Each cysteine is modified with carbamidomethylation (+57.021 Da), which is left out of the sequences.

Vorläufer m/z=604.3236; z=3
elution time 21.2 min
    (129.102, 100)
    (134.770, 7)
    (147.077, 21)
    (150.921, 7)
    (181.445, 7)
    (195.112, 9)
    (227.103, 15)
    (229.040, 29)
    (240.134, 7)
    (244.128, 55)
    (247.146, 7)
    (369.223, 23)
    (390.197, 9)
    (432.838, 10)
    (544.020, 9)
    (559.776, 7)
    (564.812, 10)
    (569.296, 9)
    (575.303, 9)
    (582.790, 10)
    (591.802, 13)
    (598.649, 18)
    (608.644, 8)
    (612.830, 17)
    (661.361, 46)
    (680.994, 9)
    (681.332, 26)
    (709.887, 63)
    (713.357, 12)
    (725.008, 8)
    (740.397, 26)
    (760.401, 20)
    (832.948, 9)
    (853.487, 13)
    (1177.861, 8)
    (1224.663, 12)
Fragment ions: y3 (369.223), y7 (740.397), y8 (853.487), y11 (1224.663), y11^2 (612.830), y12^2 (661.361), y13^2 (709.887), y14^2 (760.401), b10^2 (564.812), y15-H2O^2 (832.948), b13-NH3^2 (713.357), precursor-NH3^3 (598.649), internal PP (195.112), internal EP (227.103)
First choice: KYTPPPHHIGKGEPRP
Match confidence: 90%
Could also be: none in contention
PTMs: none
Monoisotopic mass: 1809.9638 Da
Precursor error: -8.2 ppm
Share of listed intensity explained: 44%
Bond coverage: 8 of 15
Precursor neutral mass: 1809.949 Da
Order not shown by the fragments: K1-Y2, P6-H8, K11-E13, P14-P16

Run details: Sample species: Homo sapiens. Digested with Lys-N. Mass spectrometer: Orbitrap Eclipse. Fragmentation method: HCD.